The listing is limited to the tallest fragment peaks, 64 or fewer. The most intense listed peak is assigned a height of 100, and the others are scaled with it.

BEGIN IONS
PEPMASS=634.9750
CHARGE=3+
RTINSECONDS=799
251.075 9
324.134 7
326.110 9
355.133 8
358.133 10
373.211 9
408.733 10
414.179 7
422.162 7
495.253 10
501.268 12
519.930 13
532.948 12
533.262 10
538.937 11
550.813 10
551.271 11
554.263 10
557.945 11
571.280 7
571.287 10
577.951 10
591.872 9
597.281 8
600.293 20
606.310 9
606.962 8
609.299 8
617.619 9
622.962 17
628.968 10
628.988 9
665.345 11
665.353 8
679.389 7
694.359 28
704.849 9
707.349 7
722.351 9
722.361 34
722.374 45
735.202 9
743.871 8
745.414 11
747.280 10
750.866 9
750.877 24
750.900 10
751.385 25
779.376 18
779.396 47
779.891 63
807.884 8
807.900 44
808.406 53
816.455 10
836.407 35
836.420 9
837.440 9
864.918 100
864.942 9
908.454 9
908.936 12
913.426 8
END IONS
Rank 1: SSGGGGGGGGGDRGAAGASRLLE (prob. 99%)
Formula: C73H123N29O31
Theoretical neutral mass: 1901.8940 Da
Precursor mass error: +4.8 ppm
Share of listed intensity explained: 52%
Cleavages seen: 11 of 22
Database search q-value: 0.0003
Protein: Glycine dehydrogenase (decarboxylating), mitochondrial (Gldc, Q91W43)
Order not shown by the fragments: G10-D12, R13-A15, G17-E23
Peak assignments: 745.414 is y(7); 373.211 is y(7)^2; 816.455 is y(8) +A; 408.733 is y(8)^2; 550.813 is y(11)^2 +RGA; 665.345 is y(14)^2 +GGD; 722.374 is y(16)^2 +GG; 750.877 is y(17)^2 +G; 779.396 is y(18)^2 +G; 807.900 is y(19)^2 +G; 836.407 is y(20)^2 +G; 557.945 is y(20)^3; 864.918 is y(21)^2 +G; 908.454 is y(22)^2 +S; 628.968 is p-H2O^3; 751.385 is y(17)^2 13C; 779.891 is y(18)^2 13C; 808.406 is y(19)^2 13C

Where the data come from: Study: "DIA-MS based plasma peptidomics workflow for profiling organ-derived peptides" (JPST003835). Material from Mus musculus was analysed. Experimental condition: material: hippocampus; extract: endogenous peptide extract. Protease treatment was omitted before the peptides were measured. Mass spectrometer: timsTOF HT.